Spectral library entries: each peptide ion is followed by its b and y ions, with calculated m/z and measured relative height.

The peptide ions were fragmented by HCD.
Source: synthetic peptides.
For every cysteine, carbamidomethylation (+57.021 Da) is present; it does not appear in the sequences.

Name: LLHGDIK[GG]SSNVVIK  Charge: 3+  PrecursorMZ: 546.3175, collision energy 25
(746.441 1000) y7;
(705.889 450) y12^2;
(446.256 400) b7^2;
(649.367 300) b6;
(659.409 290) y6;
(536.283 230) b5;
(494.793 190) y8^2;
(147.113 170) y1;
(551.335 170) y9^2;
(762.431 150) y13^2;
(689.378 120) b12^2;
(260.197 110) y2;
(637.359 110) y11^2;
(364.234 100) b3;
(489.772 100) b8^2;
(639.844 100) b11^2;
(359.265 80) y3;
(572.377 80) y5;
(227.175 70) b2;
(745.920 50) b13^2;
(458.334 40) y4;
(533.288 30) b9^2;
(590.309 20) b10^2;
(891.505 20) b7;
(988.579 20) y8;
(421.256 10) b4;
(608.848 10) y10^2

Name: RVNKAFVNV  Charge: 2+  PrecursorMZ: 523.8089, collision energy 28
(815.489 1000) b7;
(232.129 650) y2;
(408.248 430) b7^2;
(716.420 430) b6;
(465.269 330) b8^2;
(569.352 260) b5;
(498.315 160) b4;
(358.714 150) b6^2;
(331.198 110) y3;
(370.220 80) b3;
(929.532 60) b8;
(118.086 30) y1;
(256.177 30) b2;
(478.266 30) y4;
(285.180 20) b5^2;
(890.509 20) y8;
(549.303 10) y5;
(677.398 10) y6

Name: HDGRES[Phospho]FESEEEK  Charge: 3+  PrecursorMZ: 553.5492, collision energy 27
(692.246 1000) b11^2;
(276.155 800) y2;
(761.291 700) y12^2;
(147.113 570) y1;
(756.767 470) b12^2;
(703.777 370) y11^2;
(253.093 350) b2;
(519.688 330) b8^2;
(627.725 320) b10^2;
(621.273 250) y5;
(897.384 240) y7;
(381.632 200) b6^2;
(750.315 160) y6;
(563.203 140) b9^2;
(405.198 100) y3;
(298.133 90) b5^2;
(534.241 60) y4

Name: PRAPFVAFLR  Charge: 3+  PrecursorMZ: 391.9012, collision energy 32
(506.309 1000) y4;
(569.319 930) b5;
(435.271 430) y3;
(175.119 280) y1;
(325.198 260) b3;
(605.377 230) y5;
(288.203 190) y2;
(254.161 130) b2;
(668.388 110) b6;
(211.629 60) b4^2;
(163.103 40) b3^2;
(285.163 40) b5^2;
(422.251 40) b4;
(739.425 20) b7;
(752.445 20) y6;
(218.139 10) y3^2

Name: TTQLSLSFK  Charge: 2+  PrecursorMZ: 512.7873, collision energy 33
(694.413 1000) y6;
(581.329 990) y5;
(147.113 810) y1;
(381.213 720) y3;
(822.472 720) y7;
(203.103 390) b2;
(294.181 370) y2;
(494.297 230) y4;
(923.520 90) y8;
(331.161 50) b3

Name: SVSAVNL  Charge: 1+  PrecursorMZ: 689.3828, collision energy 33
(345.177 1000) b4;
(187.108 865) b2;
(246.145 567) y2;
(274.140 541) b3;
(416.250 324) y4;
(444.245 270) b5;
(345.213 108) y3;
(503.282 27) y5

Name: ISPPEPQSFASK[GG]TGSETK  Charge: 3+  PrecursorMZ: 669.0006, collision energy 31
(902.939 1000) y16^2;
(854.413 560) y15^2;
(622.304 460) y6;
(741.365 410) y13^2;
(951.474 240) y8;
(521.257 220) y5;
(476.241 210) y8^2;
(201.123 180) b2;
(248.160 150) y2;
(1022.511 140) y9;
(864.442 120) y7;
(147.113 80) y1;
(511.759 80) y9^2;
(946.455 80) y17^2;
(432.725 60) y7^2;
(585.293 60) y10^2;
(1256.612 60) y11;
(1481.723 60) y13;
(464.235 50) y4;
(836.415 30) b8;
(1169.580 30) y10;
(377.203 20) y3;
(628.810 20) y11^2;
(805.886 20) y14^2

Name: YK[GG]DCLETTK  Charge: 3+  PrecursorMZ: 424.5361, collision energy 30
(478.251 1000) y4;
(136.074 850) immonium Y;
(349.208 730) y3;
(147.113 660) y1;
(248.160 530) y2;
(681.266 390) b4;
(866.392 340) y7;
(591.335 310) y5;
(406.208 170) b2;
(521.235 130) b3;
(751.365 120) y6;
(794.350 80) b5;
(554.769 40) y8^2;
(261.121 30) b3^2

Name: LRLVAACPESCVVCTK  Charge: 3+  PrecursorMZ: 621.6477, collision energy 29
(624.419 1000) b6;
(784.450 940) b7;
(540.247 700) y9^2;
(853.391 610) y7;
(1079.486 550) y9;
(408.191 330) y3;
(507.260 310) y4;
(553.382 270) b5;
(606.328 200) y5;
(766.359 200) y6;
(982.433 120) y8;
(248.160 110) y2;
(312.713 110) b6^2;
(482.345 110) b4;
(620.262 80) y10^2;
(147.113 70) y1;
(392.729 70) b7^2;
(1010.545 70) b9;
(270.192 30) b2;
(383.683 30) y6^2;
(505.776 30) b9^2;
(1097.577 30) b10;
(277.195 20) b5^2;
(427.199 20) y7^2;
(549.292 20) b10^2;
(629.308 20) b11^2;
(383.277 10) b3;
(441.255 10) b8^2;
(1257.608 10) b11

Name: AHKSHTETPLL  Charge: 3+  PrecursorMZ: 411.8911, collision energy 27
(446.717 1000) b8^2;
(132.102 570) y1;
(495.244 430) b9^2;
(551.786 350) b10^2;
(209.103 190) b2;
(892.427 80) b8;
(396.193 40) b7^2;
(791.379 30) b7;
(245.186 20) y2;
(331.672 10) b6^2;
(561.289 10) b5;
(662.337 10) b6